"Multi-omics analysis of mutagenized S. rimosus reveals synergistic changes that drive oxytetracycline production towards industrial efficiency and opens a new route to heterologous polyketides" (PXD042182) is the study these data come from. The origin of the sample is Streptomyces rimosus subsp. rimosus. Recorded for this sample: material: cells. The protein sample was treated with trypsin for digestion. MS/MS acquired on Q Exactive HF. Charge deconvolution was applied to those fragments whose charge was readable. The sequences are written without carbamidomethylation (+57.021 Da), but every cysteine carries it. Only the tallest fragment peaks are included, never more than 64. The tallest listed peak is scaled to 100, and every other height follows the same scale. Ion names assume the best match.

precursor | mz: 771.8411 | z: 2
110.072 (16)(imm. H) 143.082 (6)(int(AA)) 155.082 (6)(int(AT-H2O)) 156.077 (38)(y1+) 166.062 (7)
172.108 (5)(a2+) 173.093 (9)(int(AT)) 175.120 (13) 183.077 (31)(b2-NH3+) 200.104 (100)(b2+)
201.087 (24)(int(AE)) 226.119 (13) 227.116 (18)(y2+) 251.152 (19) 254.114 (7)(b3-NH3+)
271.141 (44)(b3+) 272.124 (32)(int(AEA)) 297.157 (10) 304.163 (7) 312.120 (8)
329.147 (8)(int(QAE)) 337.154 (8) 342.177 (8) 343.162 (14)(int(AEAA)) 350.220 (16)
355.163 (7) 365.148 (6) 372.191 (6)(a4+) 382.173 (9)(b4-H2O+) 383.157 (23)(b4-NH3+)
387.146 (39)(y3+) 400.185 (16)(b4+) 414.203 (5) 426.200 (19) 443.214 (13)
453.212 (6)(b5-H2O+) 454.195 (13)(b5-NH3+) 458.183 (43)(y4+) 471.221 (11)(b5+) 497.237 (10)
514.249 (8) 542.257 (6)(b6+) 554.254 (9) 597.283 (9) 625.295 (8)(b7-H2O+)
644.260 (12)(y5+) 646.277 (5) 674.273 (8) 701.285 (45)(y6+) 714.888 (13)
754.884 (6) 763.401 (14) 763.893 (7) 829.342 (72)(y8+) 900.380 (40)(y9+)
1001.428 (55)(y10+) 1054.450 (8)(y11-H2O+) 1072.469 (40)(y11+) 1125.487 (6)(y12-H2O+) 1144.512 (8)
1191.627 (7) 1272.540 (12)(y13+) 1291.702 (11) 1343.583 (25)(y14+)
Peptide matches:
1. AQAEAATAGAGWACAH (very strong)
PTMs: only the fixed ones
Formula: C64H95N21O22S
Explained intensity: 75%
Protein match: Ribulose-phosphate 3-epimerase (rpe, A0ABY3ZBL3)
Location: 212-227
Species: Streptomyces rimosus
Observed mass: 1541.668 Da
Residues the ladder does not order: A1-Q2, G9-A10